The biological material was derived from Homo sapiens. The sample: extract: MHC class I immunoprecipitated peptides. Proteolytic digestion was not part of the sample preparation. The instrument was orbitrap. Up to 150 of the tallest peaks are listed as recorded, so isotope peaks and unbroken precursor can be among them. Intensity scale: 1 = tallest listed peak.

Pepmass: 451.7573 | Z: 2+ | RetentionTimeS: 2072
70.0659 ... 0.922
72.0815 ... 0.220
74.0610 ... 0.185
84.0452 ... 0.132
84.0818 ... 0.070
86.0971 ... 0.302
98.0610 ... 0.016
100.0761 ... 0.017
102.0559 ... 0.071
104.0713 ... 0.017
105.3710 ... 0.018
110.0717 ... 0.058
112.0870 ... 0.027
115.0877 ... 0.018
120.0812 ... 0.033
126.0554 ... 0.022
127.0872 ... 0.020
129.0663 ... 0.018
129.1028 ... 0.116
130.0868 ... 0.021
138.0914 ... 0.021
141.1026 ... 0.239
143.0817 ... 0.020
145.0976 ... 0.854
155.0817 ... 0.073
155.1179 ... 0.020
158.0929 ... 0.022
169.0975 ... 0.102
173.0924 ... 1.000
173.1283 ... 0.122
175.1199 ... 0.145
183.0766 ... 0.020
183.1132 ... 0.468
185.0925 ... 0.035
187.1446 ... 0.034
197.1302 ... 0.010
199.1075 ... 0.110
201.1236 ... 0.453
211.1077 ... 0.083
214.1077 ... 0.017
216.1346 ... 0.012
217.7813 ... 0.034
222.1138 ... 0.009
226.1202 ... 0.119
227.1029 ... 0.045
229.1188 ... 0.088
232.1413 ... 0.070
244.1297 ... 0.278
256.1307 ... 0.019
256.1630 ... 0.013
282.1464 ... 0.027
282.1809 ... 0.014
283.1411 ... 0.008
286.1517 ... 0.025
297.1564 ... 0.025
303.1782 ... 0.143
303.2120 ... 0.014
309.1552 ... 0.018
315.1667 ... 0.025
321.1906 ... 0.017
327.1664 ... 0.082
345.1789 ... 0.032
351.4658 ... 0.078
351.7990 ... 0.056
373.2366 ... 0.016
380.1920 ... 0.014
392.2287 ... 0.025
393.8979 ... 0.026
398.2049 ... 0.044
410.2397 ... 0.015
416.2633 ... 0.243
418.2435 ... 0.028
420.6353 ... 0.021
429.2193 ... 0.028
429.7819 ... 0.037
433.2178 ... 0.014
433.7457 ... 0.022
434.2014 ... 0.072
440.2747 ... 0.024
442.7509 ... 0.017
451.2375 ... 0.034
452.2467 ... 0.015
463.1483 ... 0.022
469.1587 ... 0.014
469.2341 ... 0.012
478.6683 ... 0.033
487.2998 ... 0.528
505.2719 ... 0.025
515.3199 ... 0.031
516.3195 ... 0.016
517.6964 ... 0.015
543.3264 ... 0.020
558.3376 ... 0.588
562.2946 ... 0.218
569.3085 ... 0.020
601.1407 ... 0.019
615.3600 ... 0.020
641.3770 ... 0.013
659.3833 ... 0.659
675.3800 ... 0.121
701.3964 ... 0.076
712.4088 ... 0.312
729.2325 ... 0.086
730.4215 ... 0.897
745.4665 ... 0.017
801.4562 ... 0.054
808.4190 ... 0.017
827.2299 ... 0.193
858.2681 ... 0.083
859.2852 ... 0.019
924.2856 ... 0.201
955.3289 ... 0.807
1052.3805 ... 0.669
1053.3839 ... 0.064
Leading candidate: TAATAALAGR
How sure: almost certain
PTMs: none; Elemental formula: C37H67N13O13; Share of listed intensity explained: 49%; Bonds covered: 9 of 9; Protein match: Attractin (ATRN, O75882); Species: Homo sapiens; Precursor neutral mass: 901.500 Da; Order taken from the database: none
Assigned peaks: 74.0610 a1 | 86.0971 L/I immonium | 112.0870 R-NH3 immonium | 115.0877 internal AA-CO | 129.0663 internal AG | 143.0817 internal AA | 145.0976 a2 | 155.0817 b2-H2O | 158.0929 y1-NH3 | 173.0924 b2 | 175.1199 y1 | 216.1346 a3 | 226.1202 b3-H2O | 232.1413 y2 | 244.1297 b3 | 286.1517 y3-NH3 | 303.1782 y3 | 315.1667 internal AATA | 321.1906 y7-H2O(2+) | 327.1664 b4-H2O | 345.1789 b4 | 392.2287 y9-H2O(2+) | 398.2049 b5-H2O | 416.2633 y4 | 442.7509 precursor-H2O(2+) | 487.2998 y5 | 558.3376 y6 | 641.3770 y7-H2O | 659.3833 y7 | 712.4088 y8-H2O | 730.4215 y8 | 801.4562 y9